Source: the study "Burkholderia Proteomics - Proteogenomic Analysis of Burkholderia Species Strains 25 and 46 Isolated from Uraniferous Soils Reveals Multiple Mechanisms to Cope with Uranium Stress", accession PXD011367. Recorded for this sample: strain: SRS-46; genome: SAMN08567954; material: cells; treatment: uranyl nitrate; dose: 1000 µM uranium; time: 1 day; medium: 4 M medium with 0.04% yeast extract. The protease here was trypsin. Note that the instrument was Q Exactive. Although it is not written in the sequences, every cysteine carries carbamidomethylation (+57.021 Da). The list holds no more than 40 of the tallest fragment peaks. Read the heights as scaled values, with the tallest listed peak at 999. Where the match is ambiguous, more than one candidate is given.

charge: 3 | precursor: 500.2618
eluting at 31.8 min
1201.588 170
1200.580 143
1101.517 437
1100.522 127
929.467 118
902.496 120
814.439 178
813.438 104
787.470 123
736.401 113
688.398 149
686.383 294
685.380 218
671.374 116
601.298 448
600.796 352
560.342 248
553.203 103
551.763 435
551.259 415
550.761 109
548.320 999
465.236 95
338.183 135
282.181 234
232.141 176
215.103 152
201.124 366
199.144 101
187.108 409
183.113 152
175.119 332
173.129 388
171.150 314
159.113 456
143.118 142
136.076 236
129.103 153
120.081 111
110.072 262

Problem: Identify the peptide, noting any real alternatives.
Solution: ISVVGDDQHPLYR
Certainty: secure, 99%

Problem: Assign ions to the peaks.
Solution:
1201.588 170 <unassigned>
1200.580 143 <unassigned>
1101.517 437 <unassigned>
1100.522 127 <y9>
929.467 118 <unassigned>
902.496 120 <unassigned>
814.439 178 <unassigned>
813.438 104 <y6>
787.470 123 <unassigned>
736.401 113 <unassigned>
688.398 149 <unassigned>
686.383 294 <unassigned>
685.380 218 <y5>
671.374 116 <unassigned>
601.298 448 <unassigned>
600.796 352 <unassigned>
560.342 248 <unassigned>
553.203 103 <unassigned>
551.763 435 <unassigned>
551.259 415 <unassigned>
550.761 109 <y9^2+>
548.320 999 <y4>
465.236 95 <unassigned>
338.183 135 <y2>
282.181 234 <b3-18>
232.141 176 <unassigned>
215.103 152 <unassigned>
201.124 366 <b2>
199.144 101 <unassigned>
187.108 409 <unassigned>
183.113 152 <b2-18>
175.119 332 <y1>
173.129 388 <a2>
171.150 314 <unassigned>
159.113 456 <unassigned>
143.118 142 <unassigned>
136.076 236 <imm(Y)>
129.103 153 <unassigned>
120.081 111 <unassigned>
110.072 262 <imm(H)>

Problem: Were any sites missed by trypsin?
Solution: No, none.

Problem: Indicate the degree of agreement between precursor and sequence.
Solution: m/z calculated: 500.2598. Resulting error: +4.0 ppm.